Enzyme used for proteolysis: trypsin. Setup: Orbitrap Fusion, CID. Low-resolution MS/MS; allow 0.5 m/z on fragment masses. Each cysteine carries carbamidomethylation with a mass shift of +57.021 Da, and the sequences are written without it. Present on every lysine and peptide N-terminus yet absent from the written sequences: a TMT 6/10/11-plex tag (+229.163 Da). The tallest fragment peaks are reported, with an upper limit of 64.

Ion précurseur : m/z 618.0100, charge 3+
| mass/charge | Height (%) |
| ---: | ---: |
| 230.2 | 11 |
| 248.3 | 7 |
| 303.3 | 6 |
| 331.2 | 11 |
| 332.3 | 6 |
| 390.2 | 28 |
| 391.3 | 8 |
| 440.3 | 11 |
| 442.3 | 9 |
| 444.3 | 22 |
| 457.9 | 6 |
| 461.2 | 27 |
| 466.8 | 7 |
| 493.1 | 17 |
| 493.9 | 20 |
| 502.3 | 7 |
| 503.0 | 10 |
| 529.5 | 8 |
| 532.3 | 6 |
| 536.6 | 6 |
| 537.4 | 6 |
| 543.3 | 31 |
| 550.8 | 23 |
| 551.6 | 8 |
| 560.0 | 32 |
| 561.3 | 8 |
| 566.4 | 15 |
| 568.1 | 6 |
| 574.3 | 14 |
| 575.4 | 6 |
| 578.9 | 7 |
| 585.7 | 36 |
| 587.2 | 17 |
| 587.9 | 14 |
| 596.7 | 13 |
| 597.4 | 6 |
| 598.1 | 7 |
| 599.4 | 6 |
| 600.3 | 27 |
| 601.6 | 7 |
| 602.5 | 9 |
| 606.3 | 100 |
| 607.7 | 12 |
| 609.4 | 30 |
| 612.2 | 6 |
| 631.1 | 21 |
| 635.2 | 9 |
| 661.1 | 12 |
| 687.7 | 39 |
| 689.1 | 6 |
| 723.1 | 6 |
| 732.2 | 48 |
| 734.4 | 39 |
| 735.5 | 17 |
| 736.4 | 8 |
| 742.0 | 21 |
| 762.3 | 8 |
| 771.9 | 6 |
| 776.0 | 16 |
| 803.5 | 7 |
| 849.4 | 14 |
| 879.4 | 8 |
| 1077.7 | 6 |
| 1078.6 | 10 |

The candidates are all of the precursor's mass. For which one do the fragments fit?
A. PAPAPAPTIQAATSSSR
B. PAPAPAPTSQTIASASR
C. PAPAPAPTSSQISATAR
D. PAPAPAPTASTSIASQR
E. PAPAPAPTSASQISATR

D, i.e. PAPAPAPTASTSIASQR.

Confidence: secure, 99%
Ion assignments:
303.3 → y2
390.2 → y3
461.2 → y4
574.3 → y5
331.2 → y6^2+
762.3 → y7
849.4 → y8
560.0 → y11^2+
566.4 → b4
734.4 → b6
466.8 → b8^2+
596.7 → b11^2+
732.2 → b14^2+
550.8 → y11-18^2+
457.9 → b8-18^2+
687.7 → b13-18^2+
803.5 → a7
391.3 → y3 isotope
575.4 → y5 isotope
735.5 → b6 isotope